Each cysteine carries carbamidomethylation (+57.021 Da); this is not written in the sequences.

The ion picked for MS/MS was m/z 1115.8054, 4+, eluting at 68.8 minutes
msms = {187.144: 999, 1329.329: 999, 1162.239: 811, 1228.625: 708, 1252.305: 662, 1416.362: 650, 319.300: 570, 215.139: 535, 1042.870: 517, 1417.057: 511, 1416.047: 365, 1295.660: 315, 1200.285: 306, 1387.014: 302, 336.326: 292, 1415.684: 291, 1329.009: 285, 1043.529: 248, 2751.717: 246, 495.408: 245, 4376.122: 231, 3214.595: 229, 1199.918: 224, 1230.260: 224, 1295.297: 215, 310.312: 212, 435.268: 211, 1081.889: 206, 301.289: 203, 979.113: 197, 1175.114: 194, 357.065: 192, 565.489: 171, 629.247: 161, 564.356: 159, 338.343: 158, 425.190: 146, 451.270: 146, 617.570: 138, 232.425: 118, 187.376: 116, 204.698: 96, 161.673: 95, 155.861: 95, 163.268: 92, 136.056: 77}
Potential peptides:
1) TLSSSTQASIEIDSLYEGIDFYTSITRARFEELNADLFR picked at isotope +1 (prob. 0.50)
2) TLSSSTQ[+0.9840]ASIEIDSLYEGIDFYTSITRARFEELNADLFR (prob. 0.10)
A deamidated peptide is hard to tell from a heavier isotope of the unmodified one.
Interpreted peaks, taking the likeliest candidate: 435.268 y3, 1175.114 y19 2+, 1042.870 y26 3+, 1228.625 y31 3+, 1252.305 y32 3+, 1415.684 y37 3+, 215.139 b2, 187.144 a2

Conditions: Taxon: Homo sapiens. The protease here was trypsin. Fragmentation was done with HCD.